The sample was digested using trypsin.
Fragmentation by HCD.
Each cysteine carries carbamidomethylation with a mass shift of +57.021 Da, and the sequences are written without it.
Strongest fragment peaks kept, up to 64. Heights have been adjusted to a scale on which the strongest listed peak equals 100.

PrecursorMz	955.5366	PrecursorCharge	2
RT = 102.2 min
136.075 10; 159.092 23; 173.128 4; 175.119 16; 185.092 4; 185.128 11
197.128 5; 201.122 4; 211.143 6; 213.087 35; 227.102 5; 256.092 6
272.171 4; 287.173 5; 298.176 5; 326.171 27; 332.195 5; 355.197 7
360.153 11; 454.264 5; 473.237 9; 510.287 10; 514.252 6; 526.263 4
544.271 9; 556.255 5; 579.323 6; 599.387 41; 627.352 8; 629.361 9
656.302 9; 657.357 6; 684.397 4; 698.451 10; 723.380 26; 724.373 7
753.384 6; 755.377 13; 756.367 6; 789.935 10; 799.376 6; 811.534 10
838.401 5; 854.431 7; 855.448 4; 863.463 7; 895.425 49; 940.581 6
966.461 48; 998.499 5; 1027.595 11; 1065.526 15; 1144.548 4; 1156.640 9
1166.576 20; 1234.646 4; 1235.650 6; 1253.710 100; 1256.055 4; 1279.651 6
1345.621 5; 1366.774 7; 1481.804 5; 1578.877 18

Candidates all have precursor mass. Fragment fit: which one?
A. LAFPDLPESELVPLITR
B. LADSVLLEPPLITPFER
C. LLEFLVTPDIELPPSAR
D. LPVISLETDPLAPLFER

Option A. b and y ions matched: 18 for A, 3 for B, 1 for C and 2 for D.

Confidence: near certain, 99%
Annotated peaks:
y1	175.119
b2	185.128
PDL internal	326.171
b3	332.195
FPD internal	360.153
FPDL internal	473.237
b5-H2O	526.263
b5	544.271
PESEL internal	556.255
y5	599.387
y11^2	627.352
a6	629.361
b6	657.357
y6	698.451
y14^2	789.935
y7	811.534
y15^2	863.463
y8	940.581
y9	1027.595
y10	1156.640
y11	1253.710
y12	1366.774
y13	1481.804
y14	1578.877